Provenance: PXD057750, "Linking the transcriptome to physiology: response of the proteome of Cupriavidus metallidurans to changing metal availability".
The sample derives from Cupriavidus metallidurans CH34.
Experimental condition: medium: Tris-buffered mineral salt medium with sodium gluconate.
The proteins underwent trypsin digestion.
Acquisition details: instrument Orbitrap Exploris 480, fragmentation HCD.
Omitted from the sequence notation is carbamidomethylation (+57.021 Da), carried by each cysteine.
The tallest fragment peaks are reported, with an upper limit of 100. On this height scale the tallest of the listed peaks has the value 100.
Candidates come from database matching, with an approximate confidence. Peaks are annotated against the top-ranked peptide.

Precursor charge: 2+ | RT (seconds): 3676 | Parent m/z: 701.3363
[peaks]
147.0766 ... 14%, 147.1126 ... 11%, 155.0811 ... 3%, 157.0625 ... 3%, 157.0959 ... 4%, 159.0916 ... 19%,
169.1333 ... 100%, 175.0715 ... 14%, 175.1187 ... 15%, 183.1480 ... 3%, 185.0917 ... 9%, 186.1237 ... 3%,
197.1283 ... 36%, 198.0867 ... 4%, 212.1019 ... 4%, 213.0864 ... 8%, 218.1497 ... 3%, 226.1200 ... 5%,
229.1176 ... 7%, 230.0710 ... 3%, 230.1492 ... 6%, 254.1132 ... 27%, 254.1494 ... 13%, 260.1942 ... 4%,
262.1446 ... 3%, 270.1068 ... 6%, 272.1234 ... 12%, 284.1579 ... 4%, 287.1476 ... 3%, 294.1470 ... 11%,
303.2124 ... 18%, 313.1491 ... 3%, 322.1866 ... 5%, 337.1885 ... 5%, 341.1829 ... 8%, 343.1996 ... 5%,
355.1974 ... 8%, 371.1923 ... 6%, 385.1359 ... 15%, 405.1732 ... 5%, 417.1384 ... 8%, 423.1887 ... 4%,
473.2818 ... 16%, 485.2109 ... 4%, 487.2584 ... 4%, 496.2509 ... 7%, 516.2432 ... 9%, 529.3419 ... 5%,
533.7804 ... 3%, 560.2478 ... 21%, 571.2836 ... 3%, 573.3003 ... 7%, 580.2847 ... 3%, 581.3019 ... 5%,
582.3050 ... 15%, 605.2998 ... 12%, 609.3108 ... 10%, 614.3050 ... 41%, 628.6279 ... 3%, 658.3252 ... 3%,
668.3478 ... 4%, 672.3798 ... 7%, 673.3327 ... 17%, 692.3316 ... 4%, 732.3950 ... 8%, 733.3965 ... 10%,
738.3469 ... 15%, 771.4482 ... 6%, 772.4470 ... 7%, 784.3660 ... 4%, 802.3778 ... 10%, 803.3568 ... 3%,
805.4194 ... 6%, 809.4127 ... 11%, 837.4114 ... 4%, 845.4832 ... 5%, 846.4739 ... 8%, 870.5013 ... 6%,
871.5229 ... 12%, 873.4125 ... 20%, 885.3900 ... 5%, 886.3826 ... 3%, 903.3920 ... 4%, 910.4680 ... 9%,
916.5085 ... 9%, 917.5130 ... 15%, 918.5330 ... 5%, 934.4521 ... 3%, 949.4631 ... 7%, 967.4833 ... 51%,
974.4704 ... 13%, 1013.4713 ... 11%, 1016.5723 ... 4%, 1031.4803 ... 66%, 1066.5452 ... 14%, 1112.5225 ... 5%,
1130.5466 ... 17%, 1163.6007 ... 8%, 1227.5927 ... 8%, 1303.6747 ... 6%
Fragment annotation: y1 at 147.1126, y2 at 294.1470, y3 at 423.1887, y4 at 560.2478, y5 at 673.3327, y6 at 802.3778, y7 at 873.4125, y9 at 1031.4803, y9^2 at 516.2432, y10 at 1130.5466, y11 at 1227.5927, y11^2 at 614.3050, b2 at 175.0715, b3 at 272.1234, b4 at 371.1923, y2-CH4SO at 230.1492, y4-CH4SO at 496.2509, y6-H2O at 784.3660, y7-CH4SO at 809.4127, y9-CH4SO at 967.4833, y9-H2O at 1013.4713, y10-CH4SO at 1066.5452, y11-CH4SO at 1163.6007, y11-CH4SO^2 at 582.3050, y11-H2O^2 at 605.2998, b2-H2O at 157.0625, b3-H2O at 254.1132, a2 at 147.0766, a4 at 343.1996, parent-H2O^2 at 692.3316, internal-PVG at 254.1494, internal-SPV at 284.1579, internal-SPVG at 341.1829, internal-PVGT at 355.1974
Assignment: SSPVGTAELHEM(+15.99)K
Estimated probability: 0.99
Lower-ranked matches: n/a
Mods: oxidation on M12
Chemical formula: C58H96N16O22S
Mass error: -1.8 ppm
Bond coverage: 10 of 12
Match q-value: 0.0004
Specificity: one end was not made by the enzyme